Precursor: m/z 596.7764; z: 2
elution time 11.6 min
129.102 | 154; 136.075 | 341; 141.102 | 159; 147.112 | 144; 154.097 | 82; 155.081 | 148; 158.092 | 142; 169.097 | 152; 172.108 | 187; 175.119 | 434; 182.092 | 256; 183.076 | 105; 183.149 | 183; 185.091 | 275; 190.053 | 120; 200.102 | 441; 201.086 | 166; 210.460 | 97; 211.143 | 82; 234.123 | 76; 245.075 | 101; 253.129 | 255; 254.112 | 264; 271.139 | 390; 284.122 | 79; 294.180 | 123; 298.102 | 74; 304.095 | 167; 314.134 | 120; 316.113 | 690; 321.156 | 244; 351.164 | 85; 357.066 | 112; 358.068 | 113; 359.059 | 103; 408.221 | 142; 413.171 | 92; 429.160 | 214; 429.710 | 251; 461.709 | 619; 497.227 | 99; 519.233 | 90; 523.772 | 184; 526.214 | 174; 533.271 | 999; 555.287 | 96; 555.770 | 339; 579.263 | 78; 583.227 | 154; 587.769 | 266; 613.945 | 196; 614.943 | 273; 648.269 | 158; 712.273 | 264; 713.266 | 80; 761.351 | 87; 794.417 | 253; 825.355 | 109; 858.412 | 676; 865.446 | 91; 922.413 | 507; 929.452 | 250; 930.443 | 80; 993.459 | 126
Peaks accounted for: 175.12 (y(1)); 583.23 (y(4)); 712.27 (y(5)); 825.36 (y(6)); 922.41 (y(7)); 461.71 (y(7)++); 497.23 (y(8)++); 200.10 (b(2)); 271.14 (b(3)); 158.09 (y(1)-NH3); 519.23 (y(4)-CH4SO); 858.41 (y(7)-CH4SO); 429.71 (y(7)-CH4SO++); 929.45 (y(8)-CH4SO); 182.09 (b(2)-H2O); 183.08 (b(2)-NH3); 253.13 (b(3)-H2O); 254.11 (b(3)-NH3); 351.16 (b(4)-NH3); 172.11 (a(2)); 587.77 (precursor-H2O++)
Likeliest peptide: QAAPLENM(ox)M(ox)R (confident)
PTMs: oxidation on M8 and oxidation on M9
Error: +0.5 ppm
Intensity explained: 43%
Bond coverage: 6 of 9
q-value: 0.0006

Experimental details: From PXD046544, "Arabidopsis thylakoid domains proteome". The sample originates from Arabidopsis thaliana. Sample conditions: strain: Col-0; genotype: wild type; material: thylakoid stroma lamellae fraction. The peptides come from proteins digested with trypsin. How were the spectra acquired? On Q Exactive, using HCD.